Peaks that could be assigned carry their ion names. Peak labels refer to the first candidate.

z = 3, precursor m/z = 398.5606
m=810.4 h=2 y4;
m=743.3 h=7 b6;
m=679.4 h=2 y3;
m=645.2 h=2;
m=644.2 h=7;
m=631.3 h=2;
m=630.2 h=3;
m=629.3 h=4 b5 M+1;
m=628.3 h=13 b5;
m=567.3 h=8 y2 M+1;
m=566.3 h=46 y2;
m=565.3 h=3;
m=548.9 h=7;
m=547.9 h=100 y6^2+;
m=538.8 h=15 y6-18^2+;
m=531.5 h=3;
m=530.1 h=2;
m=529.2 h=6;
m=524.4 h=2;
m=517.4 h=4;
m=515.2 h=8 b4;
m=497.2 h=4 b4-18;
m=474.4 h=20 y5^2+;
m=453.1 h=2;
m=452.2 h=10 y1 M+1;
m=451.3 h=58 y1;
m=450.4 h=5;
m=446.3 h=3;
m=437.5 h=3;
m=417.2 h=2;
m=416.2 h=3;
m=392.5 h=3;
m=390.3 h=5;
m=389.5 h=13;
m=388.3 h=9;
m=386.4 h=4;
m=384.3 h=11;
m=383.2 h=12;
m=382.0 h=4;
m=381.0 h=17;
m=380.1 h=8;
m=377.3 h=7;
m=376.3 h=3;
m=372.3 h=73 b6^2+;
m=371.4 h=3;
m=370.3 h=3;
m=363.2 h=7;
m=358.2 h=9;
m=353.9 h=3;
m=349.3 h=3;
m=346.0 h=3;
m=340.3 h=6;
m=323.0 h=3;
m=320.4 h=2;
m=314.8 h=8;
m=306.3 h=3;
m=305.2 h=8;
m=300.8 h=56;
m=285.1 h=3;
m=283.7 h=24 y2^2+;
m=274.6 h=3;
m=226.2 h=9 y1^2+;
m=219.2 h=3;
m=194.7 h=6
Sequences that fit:
* VFHMLDK[+304.2071]: 99%
Monoisotopic mass: 1192.6599 Da
Mass error: +0.1 ppm
Share of listed intensity explained: 58%
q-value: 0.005
Source protein: Parvalbumin alpha (PVALB, P20472)
Precursor neutral mass: 1192.660 Da
Stretches of unproven order: none

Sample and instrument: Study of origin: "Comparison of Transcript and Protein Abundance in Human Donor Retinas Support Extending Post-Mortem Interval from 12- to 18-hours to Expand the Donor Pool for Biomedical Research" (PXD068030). The origin of the sample is Homo sapiens. Recorded for this sample: material: retina (macular punch inferior to fovea); mixed in multiplex: post-mortem interval 12 h and 18 h, 7 donors; fraction: high pH fraction 23% acetonitrile. Digestion of the proteins employed trypsin. Which instrument and fragmentation? Orbitrap Eclipse and CID. MS2 resolution: low (0.5 m/z tolerance).